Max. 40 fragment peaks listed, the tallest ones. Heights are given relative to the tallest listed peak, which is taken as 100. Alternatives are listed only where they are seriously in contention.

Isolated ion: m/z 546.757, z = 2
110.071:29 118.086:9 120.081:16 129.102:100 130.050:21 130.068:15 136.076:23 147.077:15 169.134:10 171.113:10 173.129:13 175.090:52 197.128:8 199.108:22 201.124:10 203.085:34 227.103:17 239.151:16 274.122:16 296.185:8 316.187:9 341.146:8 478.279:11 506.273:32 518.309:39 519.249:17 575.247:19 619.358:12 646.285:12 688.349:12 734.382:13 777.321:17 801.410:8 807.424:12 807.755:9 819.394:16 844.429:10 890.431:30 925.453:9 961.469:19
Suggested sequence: MAAMKEDPTV (very strong)
Modified residues: none; Elemental formula: C45H77N11O16S2; Theoretical neutral mass: 1091.4991 Da; Backbone bonds with an ion: 6 of 9; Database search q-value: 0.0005; Protein: Glutathione S-transferase omega-1 (GSTO1, P78417); Location: 203-212; Species: Homo sapiens; Order taken from the database: K5-D7, P8-T9
Marked peaks:
110.071 29 n/a
118.086 9 y1
120.081 16 n/a
129.102 100 n/a
130.050 21 n/a
130.068 15 n/a
136.076 23 n/a
147.077 15 n/a
169.134 10 n/a
171.113 10 n/a
173.129 13 n/a
175.090 52 a2
197.128 8 n/a
199.108 22 n/a
201.124 10 y2-H2O
203.085 34 b2
227.103 17 n/a
239.151 16 n/a
274.122 16 b3
296.185 8 n/a
316.187 9 y3
341.146 8 n/a
478.279 11 n/a
506.273 32 n/a
518.309 39 n/a
519.249 17 n/a
575.247 19 n/a
619.358 12 n/a
646.285 12 n/a
688.349 12 y6
734.382 13 n/a
777.321 17 b7
801.410 8 n/a
807.424 12 n/a
807.755 9 n/a
819.394 16 y7
844.429 10 n/a
890.431 30 y8
925.453 9 n/a
961.469 19 y9

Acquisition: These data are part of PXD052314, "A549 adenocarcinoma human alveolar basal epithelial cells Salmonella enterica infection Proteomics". The study's record names Escherichia coli and Homo sapiens. Recorded for this sample: strain: A549; material: cells. The samples were not digested with a protease. Note that the data were acquired on Orbitrap Exploris 480 with HCD fragmentation.